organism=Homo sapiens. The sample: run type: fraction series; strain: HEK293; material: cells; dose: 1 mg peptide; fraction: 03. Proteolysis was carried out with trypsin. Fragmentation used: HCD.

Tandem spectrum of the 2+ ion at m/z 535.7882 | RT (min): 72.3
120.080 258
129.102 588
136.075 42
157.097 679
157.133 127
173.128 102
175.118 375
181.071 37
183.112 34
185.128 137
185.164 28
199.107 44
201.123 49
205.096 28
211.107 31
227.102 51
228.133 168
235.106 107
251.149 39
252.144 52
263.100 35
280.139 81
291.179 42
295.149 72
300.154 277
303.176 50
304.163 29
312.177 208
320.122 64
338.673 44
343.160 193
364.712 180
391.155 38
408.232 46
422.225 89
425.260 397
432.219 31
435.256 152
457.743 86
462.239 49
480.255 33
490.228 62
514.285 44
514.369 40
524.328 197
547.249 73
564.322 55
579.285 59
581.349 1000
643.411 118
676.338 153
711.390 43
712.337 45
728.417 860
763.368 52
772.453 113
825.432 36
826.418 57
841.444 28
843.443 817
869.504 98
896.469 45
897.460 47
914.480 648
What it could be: {"(+43.01)-LADFGVLHR": "99%"}
Modifications: carbamylation on the N-terminus | Formula: C48H75N15O13 | Monoisotopic mass: 1069.5669 Da | Share of listed intensity explained: 77% | Bonds covered: 8 of 8 | Source protein: Threonine--tRNA ligase 1, cytoplasmic (TARS1, P26639) | Location: 434-442 | Observed mass: 1069.562 Da
Fragment annotation: F immonium = 120.080; a1 = 129.102; b1 = 157.097; y1 = 175.118; int. FG = 205.096; b2 = 228.133; int. DF-CO = 235.106; int. LH = 251.149; int. DF = 263.100; y5++ = 291.179; y2-NH3 = 295.149; int. FGV = 304.163; y2 = 312.177; int. DFG = 320.122; b3 = 343.160; y6++ = 364.712; y3-NH3 = 408.232; y7++ = 422.225; y3 = 425.260; y8++ = 457.743; b4 = 490.228; y4 = 524.328; b5 = 547.249; y5-NH3 = 564.322; y5 = 581.349; y6-NH3 = 711.390; y6 = 728.417; y7-H2O = 825.432; y7-NH3 = 826.418; y7 = 843.443; y8-NH3 = 897.460; y8 = 914.480